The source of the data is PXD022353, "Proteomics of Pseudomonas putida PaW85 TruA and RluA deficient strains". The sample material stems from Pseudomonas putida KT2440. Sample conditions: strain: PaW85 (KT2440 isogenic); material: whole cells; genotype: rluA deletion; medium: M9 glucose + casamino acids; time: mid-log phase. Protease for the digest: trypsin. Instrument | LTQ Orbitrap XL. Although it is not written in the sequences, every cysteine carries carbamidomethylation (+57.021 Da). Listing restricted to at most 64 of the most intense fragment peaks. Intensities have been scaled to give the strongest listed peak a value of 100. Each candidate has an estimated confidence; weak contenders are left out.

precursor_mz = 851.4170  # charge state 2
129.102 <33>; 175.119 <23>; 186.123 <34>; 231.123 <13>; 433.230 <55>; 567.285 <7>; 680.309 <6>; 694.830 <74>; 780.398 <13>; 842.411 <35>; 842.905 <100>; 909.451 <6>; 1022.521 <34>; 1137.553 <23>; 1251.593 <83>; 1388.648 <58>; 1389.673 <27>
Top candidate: AGGKHNDLENVGYTAR, confident
Modified residues: none | Theoretical neutral mass: 1700.8230 Da | Error: -2.1 ppm | Intensity explained: 88% | Source protein: Alanine--tRNA ligase (alaS, Q88EI8) | Residues: 69-84 | Organism: Pseudomonas putida | Measured neutral mass: 1700.819 Da
Peak identities:
129.102 <33> (unknown); 175.119 <23> (y1); 186.123 <34> (int(GK)); 231.123 <13> (unknown); 433.230 <55> (b5-H2O); 567.285 <7> (y5); 680.309 <6> (b7); 694.830 <74> (y12++); 780.398 <13> (y7); 842.411 <35> (precursor-H2O++); 842.905 <100> (precursor-NH3++); 909.451 <6> (y8); 1022.521 <34> (y9); 1137.553 <23> (y10); 1251.593 <83> (y11); 1388.648 <58> (y12); 1389.673 <27> (unknown)